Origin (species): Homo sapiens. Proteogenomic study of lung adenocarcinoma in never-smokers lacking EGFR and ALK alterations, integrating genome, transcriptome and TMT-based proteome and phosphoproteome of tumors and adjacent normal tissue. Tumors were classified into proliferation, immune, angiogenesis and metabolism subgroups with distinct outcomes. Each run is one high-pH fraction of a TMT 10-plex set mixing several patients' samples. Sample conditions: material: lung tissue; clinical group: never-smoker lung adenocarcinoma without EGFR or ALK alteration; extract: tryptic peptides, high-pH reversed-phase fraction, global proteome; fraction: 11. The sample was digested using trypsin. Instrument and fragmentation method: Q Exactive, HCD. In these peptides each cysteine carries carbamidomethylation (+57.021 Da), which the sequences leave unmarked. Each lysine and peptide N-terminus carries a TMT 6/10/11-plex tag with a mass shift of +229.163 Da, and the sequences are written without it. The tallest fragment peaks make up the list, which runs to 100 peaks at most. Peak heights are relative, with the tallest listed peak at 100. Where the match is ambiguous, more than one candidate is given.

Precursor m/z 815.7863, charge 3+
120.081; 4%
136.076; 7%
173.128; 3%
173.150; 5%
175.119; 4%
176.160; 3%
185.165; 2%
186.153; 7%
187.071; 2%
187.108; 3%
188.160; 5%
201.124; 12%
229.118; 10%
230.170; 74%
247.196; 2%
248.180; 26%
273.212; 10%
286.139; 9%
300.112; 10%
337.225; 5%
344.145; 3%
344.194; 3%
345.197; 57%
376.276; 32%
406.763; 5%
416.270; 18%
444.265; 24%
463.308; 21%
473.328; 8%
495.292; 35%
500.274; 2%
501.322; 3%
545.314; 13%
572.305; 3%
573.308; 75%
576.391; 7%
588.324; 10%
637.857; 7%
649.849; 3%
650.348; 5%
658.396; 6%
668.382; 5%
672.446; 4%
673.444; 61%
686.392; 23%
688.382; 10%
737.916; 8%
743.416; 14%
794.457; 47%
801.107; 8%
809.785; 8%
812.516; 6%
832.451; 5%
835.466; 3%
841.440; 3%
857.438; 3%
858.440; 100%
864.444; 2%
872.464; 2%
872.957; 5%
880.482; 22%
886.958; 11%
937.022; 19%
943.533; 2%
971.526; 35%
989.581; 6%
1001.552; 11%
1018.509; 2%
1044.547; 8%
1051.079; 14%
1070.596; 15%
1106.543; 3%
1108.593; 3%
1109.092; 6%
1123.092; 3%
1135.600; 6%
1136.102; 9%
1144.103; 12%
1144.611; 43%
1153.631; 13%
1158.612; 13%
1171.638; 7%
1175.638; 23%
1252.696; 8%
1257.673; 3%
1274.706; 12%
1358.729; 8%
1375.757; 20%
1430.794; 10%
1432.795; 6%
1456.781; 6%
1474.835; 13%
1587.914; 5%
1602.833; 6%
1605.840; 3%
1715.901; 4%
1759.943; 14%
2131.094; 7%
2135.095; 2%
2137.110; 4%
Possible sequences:
* DVQ[Deamidated]IGDIVTVGECRPLSK (confidence 0.99)
Chemical formula: C100[13C]8H183N25[15N]2O34S
Monoisotopic mass: 2444.3351 Da
Precursor mass error: +0.8 ppm
Share of listed intensity explained: 77%
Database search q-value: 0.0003
Source protein: Small ribosomal subunit protein uS17 (RPS11, P62280)
Observed mass: 2444.337 Da
Residues whose order the peaks leave open: G11-E12, C13-R14
Identified fragments: {"y1+": 376.28, "y2+": 463.31, "y3+": 576.39, "y4+": 673.44, "y4++": 337.23, "y6+": 989.58, "y6++": 495.29, "y8+": 1175.64, "y8++": 588.32, "y9+": 1274.71, "y9++": 637.86, "y10+": 1375.76, "y10++": 688.38, "y11+": 1474.84, "y11++": 737.92, "y12+": 1587.91, "y12++": 794.46, "y14+": 1759.94, "y14++": 880.48, "y15++": 937.02, "y16++": 1001.55, "y17++": 1051.08, "b1+": 345.20, "b2+": 444.27, "b3+": 573.31, "b4+": 686.39, "b5+": 743.42, "b6+": 858.44, "b7+": 971.53, "b8+": 1070.60, "b9+": 1171.64, "b12+": 1456.78, "b14++": 886.96, "y5-NH3+": 812.52, "y5-NH3++": 406.76, "y8-NH3+": 1158.61, "y9-NH3+": 1257.67, "y10-NH3+": 1358.73, "b4-H2O+": 668.38, "b9-H2O+": 1153.63, "b10-H2O+": 1252.70, "a2+": 416.27, "a3+": 545.31, "a4+": 658.40, "a7+": 943.53, "p-H2O+++": 809.79, "internal VT-CO": 173.13, "internal GE": 187.07, "internal VT": 201.12, "internal VQ[Deamidated]": 229.12, "internal IGD": 286.14, "whole tag": 230.17}